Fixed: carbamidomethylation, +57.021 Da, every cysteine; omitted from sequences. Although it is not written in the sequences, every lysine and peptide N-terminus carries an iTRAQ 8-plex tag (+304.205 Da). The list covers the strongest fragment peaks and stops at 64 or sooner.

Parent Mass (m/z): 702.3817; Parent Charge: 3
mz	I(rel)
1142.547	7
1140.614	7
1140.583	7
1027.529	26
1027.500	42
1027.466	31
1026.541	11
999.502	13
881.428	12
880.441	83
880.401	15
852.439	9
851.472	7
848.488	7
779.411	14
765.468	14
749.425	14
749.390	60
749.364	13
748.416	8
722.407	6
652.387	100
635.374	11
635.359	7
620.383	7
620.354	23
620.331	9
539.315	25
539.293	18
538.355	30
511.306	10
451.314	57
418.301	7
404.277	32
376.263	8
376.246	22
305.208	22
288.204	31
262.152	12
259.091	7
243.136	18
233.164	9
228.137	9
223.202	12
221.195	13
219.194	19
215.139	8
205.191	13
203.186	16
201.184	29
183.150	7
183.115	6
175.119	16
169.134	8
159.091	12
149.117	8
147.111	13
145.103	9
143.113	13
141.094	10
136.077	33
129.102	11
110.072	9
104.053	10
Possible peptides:
* VTDEMFLEALNSK - 99%
PTMs: only the fixed ones; Formula: C79[13C]14H153N21[15N]2O29S; Calculated monoisotopic mass: 2104.1336 Da; Mass error: -4.9 ppm; Species: Felis catus; Residues the ladder does not order: T2-D3, E8-A9, N11-S12
Matched peaks: 104.053 [immonium M]; 305.208 [cleaved tag]; 404.277 [b1]; 451.314 [y1]; 620.354 [b3]; 635.359 [y3-NH3]; 652.387 [y3]; 749.390 [b4]; 765.468 [y4]; 852.439 [a5]; 880.441 [b5]; 999.502 [a6]; 1027.500 [b6]; 1140.583 [b7]

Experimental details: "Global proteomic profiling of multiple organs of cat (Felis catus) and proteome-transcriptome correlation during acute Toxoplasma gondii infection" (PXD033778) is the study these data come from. Taxonomy: Felis catus. Experimental condition: time: 7 days post-infection. Protein digestion was performed with trypsin. Note that the instrument was TripleTOF 5600.